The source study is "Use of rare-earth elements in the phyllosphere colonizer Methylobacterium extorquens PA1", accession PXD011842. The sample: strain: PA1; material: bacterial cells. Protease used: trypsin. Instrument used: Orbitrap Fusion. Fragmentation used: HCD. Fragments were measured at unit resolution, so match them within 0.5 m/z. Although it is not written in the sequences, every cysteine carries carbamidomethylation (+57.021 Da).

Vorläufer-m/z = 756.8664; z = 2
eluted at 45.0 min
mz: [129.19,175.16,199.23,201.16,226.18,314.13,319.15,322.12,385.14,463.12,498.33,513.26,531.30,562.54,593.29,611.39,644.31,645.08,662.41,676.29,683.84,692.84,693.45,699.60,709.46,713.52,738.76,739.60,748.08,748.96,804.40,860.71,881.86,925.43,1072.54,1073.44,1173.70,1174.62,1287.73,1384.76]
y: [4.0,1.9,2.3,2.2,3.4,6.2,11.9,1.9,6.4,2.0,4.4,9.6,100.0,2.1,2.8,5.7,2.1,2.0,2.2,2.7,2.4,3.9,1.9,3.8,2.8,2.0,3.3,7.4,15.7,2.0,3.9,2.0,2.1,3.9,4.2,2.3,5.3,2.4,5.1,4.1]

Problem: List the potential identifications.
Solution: KPNTFTDFVACGR
How sure: confident, 99%
Alternative assignments: none

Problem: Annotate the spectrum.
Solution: parent-18^2+ = 748.08 | y10 = 1173.70 | y11 = 1287.73 | y9 = 1072.54 | y12 = 1384.76 | y8 = 925.43 | b7 = 804.40 | y12^2+ = 692.84 | b2 = 226.18 | y6 = 709.46 | y10 13C = 1174.62 | y9 13C = 1073.44 | y5 = 562.54 | y11^2+ = 644.31 | y1 = 175.16 | b3-18 = 322.12

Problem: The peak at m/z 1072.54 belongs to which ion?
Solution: The ion y9 accounts for m/z 1072.54: the last 9 residues (FTDFVACGR), charge 1+.

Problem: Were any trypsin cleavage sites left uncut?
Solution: No site was missed.

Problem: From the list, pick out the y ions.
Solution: y1, y5, y6, y8, y9, y10, y11 and y12.